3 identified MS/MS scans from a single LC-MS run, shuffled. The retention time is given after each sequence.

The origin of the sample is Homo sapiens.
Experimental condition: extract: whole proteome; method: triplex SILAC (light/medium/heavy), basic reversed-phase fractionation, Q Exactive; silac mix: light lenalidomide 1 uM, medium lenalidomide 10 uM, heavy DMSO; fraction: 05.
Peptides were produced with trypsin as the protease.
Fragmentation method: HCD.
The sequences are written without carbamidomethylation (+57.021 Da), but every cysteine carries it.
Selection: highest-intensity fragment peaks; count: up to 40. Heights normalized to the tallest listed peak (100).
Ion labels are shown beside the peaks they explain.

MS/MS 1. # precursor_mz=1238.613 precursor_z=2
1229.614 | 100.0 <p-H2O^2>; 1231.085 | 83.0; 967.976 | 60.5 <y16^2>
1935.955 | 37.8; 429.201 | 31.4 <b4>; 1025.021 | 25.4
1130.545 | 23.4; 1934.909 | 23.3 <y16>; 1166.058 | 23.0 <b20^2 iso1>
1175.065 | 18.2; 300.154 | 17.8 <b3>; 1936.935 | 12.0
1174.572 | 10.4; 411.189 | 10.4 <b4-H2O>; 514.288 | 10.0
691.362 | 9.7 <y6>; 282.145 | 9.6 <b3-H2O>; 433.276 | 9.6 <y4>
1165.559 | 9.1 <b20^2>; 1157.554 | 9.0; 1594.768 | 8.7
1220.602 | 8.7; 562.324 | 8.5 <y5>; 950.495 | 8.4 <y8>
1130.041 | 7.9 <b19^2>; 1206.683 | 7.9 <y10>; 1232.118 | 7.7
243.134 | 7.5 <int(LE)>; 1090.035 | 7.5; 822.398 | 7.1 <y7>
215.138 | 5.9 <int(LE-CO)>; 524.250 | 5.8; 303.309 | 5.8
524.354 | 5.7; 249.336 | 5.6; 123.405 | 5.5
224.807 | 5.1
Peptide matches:
- EGLELPEDEEEKKKMEESKAK, almost certain
Elution time: 29.9 minutes

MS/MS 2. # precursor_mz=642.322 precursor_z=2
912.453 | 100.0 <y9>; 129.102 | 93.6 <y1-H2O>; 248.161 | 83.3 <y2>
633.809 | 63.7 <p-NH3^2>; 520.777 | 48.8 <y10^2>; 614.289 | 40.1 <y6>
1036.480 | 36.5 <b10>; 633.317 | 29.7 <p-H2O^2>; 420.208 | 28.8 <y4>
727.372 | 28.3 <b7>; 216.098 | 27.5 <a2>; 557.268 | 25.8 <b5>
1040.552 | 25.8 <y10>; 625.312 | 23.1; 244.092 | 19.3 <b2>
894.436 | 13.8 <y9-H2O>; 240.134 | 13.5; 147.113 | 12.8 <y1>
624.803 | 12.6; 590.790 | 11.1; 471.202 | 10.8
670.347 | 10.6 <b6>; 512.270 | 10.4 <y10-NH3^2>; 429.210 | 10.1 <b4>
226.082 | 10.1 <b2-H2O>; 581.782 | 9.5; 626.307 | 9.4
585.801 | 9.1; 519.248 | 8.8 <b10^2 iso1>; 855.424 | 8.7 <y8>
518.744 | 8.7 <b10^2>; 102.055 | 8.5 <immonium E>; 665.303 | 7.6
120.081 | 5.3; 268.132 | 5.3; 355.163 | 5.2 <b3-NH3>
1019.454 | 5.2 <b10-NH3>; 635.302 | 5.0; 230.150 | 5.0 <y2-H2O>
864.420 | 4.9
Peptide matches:
- NEKGQLGHGDTK, almost certain
Elution time: 2.5 minutes

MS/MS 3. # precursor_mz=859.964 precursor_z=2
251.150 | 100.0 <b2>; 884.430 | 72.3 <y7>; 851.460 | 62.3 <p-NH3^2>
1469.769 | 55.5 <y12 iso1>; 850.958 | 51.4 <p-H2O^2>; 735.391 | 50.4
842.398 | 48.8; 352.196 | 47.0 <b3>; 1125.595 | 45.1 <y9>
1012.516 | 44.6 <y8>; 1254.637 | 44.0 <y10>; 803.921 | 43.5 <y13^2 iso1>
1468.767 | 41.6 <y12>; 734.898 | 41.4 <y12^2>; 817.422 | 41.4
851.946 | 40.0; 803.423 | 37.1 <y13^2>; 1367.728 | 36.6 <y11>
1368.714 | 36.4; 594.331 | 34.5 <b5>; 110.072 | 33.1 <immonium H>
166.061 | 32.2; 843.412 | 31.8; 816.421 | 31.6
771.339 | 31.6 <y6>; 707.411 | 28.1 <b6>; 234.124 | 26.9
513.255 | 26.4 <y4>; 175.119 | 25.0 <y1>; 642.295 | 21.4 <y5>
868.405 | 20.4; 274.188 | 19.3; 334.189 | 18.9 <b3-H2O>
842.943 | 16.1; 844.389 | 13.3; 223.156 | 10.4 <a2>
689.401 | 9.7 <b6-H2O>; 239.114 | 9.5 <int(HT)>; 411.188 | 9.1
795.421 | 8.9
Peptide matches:
- IHTLELKLEESHNR, almost certain
Elution time: 33.8 minutes